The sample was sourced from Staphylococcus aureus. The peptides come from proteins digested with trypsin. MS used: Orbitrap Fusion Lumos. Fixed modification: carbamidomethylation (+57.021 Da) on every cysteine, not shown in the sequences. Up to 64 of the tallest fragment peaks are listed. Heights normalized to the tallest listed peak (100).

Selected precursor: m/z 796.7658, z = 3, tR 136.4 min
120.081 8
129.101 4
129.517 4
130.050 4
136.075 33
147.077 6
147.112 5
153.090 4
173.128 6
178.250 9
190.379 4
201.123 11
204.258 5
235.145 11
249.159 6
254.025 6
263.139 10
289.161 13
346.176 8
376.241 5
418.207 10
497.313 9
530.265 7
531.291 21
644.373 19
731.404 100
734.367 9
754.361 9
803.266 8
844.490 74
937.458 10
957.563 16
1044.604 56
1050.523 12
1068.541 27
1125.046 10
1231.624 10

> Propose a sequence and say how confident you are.
YVGNIYTGSLYLSLISLLENR
Probability correct: 99%

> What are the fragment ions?
| m/z | ion |
|---|---|
| 731.404 | y6+ |
| 844.490 | y7+ |
| 1044.604 | y9+ |
| 136.075 | imm Y |
| 1068.541 | b10+ |
| 531.291 | y4+ |
| 644.373 | y5+ |
| 957.563 | y8+ |
| 289.161 | y2+ |
| 1050.523 | b10-H2O+ |
| 201.123 | internal SL |
| 235.145 | a2+ |
| 263.139 | b2+ |
| 418.207 | y3+ |
| 530.265 | b5-NH3+ |
| 173.128 | internal SL-CO |

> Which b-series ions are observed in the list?
b2 and b10.

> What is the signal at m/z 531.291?
The annotation at m/z 531.291 is y4+, which stands for the last 4 residues (LENR), charge 1+.

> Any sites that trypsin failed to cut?
It has none.

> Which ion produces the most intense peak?
The peak at m/z 731.404 comes from y6+, that is, the last 6 residues (SLLENR), charge 1+.